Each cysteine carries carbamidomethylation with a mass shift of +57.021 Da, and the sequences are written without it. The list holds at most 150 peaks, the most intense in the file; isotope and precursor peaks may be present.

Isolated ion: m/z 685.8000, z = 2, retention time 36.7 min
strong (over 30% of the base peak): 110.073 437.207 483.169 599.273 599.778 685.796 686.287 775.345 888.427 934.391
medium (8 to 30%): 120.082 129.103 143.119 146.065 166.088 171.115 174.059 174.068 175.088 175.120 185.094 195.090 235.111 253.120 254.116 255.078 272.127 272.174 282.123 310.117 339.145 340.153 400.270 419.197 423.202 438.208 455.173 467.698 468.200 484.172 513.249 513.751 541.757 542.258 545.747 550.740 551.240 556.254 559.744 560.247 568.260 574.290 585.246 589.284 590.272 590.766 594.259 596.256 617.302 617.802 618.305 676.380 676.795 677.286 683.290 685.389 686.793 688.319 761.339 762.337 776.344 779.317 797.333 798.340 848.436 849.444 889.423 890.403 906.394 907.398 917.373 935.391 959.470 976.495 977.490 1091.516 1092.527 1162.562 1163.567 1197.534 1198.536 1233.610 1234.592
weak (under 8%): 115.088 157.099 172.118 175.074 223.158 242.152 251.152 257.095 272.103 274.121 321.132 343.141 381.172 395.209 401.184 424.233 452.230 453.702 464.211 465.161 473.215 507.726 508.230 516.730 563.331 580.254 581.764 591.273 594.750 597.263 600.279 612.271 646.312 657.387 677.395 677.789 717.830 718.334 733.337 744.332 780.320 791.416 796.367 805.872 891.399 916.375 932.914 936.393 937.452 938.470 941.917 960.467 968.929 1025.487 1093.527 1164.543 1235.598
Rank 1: [Carbamyl]-MNGHISNHPSSF
Confidence in the match: 90%
Monoisotopic mass: 1369.5833 Da | Share of listed intensity explained: 49% | Cleavages seen: 10 of 11 | Order taken from the database: M1-N2
Annotation: 166.09 (y1) | 253.12 (y2) | 340.15 (y3) | 437.21 (y4) | 688.32 (y6) | 775.35 (y7) | 888.43 (y8) | 1025.49 (y9) | 513.25 (y9²⁺) | 541.76 (y10²⁺) | 483.17 (b4) | 596.26 (b5) | 683.29 (b6) | 797.33 (b7) | 934.39 (b8) | 467.70 (b8²⁺) | 559.74 (b10²⁺) | 235.11 (y2-H2O) | 419.20 (y4-H2O) | 556.25 (y5-H2O) | 590.27 (y11-NH3²⁺) | 465.16 (b4-H2O) | 779.32 (b7-H2O) | 916.38 (b8-H2O) | 917.37 (b8-NH3) | 507.73 (b9-NH3²⁺) | 550.74 (b10-H2O²⁺) | 594.26 (b11-H2O²⁺) | 594.75 (b11-NH3²⁺) | 676.80 (precursor-H2O²⁺) | 677.29 (precursor-NH3²⁺) | 157.10 (int. PS-CO) | 175.07 (int. SS) | 185.09 (int. PS) | 195.09 (int. GH) | 223.16 (int. HI-CO) | 251.15 (int. HI) | 254.12 (int. PSS-H2O) | 272.13 (int. PSS) | 321.13 (int. SNH-H2O) | 339.15 (int. SNH) | 395.21 (int. GHIS) | 452.23 (int. HISN) | 110.07 (immonium H) | 120.08 (immonium F) | 438.21 (y4+i) | 468.20 (b8²⁺+i) | 484.17 (b4+i) | 508.23 (b9-NH3²⁺+i) | 513.75 (y9²⁺+i) | 542.26 (y10²⁺+i) | 551.24 (b10-H2O²⁺+i) | 560.25 (b10²⁺+i) | 597.26 (b5+i) | 677.79 (precursor-NH3²⁺+i) | 776.34 (y7+i) | 780.32 (b7-H2O+i) | 798.34 (b7+i) | 889.42 (y8+i) | 935.39 (b8+i) | 936.39 (b8+2i)

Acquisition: Biological source: Homo sapiens. For these spectra the fragmentation method was HCD.